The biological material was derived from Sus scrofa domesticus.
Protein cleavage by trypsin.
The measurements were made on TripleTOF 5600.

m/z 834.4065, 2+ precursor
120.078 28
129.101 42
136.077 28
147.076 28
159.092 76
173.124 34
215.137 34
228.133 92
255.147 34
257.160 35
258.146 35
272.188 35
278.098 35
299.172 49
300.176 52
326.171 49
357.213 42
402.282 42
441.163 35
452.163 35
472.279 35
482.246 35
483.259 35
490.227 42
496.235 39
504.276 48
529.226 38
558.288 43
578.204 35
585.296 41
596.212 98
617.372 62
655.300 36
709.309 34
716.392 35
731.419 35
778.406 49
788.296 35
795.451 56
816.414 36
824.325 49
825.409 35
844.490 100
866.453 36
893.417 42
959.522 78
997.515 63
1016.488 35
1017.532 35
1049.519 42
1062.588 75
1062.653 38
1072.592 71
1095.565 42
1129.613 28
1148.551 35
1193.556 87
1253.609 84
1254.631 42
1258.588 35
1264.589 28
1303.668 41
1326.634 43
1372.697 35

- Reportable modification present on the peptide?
  No.

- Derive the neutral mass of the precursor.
  1666.798 Da, which is the difference m/z − 1.00728 multiplied by 2.

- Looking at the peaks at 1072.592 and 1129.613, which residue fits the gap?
  The residue matching the gap of 57.021 is glycine (G), residue mass 57.021.

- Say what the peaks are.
  Imm-F (120.078), int(IGS) (258.146), y3 (278.098), b3 (357.213), y5 (452.163), int(DFLN) (490.227), b4 (504.276), y7-H2O (578.204), y7 (596.212), b5 (617.372), y8 (709.309), b6 (731.419), y9 (824.325), parent-H2O++ (825.409), b7 (844.490), b8 (959.522), b9 (1072.592), b10 (1129.613), b12 (1303.668), b13-H2O (1372.697)

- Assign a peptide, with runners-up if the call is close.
  IKDFLNIDIGSSSSGD (prob. 0.99)

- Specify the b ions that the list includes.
  b3, b4, b5, b6, b7, b8, b9, b10 and b12.